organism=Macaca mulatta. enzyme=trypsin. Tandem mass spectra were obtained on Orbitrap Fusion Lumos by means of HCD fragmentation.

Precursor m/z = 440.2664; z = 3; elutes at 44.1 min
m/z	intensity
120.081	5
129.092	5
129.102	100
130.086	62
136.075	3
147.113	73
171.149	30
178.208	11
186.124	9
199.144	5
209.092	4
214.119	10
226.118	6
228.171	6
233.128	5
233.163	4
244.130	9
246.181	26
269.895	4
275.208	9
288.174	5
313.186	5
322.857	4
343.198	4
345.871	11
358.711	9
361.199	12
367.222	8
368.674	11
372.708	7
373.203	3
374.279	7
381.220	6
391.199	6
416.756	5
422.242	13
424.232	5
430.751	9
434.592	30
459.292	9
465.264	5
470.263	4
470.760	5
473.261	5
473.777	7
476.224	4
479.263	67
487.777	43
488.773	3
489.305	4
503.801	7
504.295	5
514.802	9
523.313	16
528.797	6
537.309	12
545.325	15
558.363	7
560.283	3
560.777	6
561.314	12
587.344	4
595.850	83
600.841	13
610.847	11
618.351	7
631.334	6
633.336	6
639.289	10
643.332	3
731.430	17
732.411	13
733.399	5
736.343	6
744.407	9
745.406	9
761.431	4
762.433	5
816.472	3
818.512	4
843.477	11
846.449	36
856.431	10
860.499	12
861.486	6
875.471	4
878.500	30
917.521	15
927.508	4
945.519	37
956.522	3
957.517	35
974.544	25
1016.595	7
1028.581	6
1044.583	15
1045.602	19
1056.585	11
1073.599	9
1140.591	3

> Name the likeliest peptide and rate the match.
KTDRFLVNVVK (0.99)

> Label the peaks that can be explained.
120.081 is immonium F, 129.102 is y1-H2O, 130.086 is y1-NH3, 147.113 is y1, 186.124 is internal VN-CO, 214.119 is internal VN, 228.171 is y2-H2O, 246.181 is y2, 313.186 is internal VNV, 372.708 is b6-NH3 2+, 381.220 is b6 2+, 422.242 is b7-NH3 2+, 430.751 is b7 2+, 434.592 is p-NH3 3+, 459.292 is y4, 479.263 is b8-NH3 2+, 487.777 is b8 2+, 528.797 is b9-NH3 2+, 537.309 is b9 2+, 545.325 is y9 2+, 558.363 is y5, 587.344 is y10-NH3 2+, 595.850 is y10 2+, 744.407 is b6-NH3, 761.431 is b6, 818.512 is y7, 843.477 is b7-NH3, 860.499 is b7, 956.522 is b8-H2O, 957.517 is b8-NH3, 974.544 is b8, 1056.585 is b9-NH3, 1073.599 is b9
Probable co-eluting peptide: VVDKFLEDVKK, charge 3, m/z 440.59; its peaks: 199.144 is b2, 275.208 is y2, 374.279 is y3, 489.305 is y4, 731.430 is y6, 878.500 is y7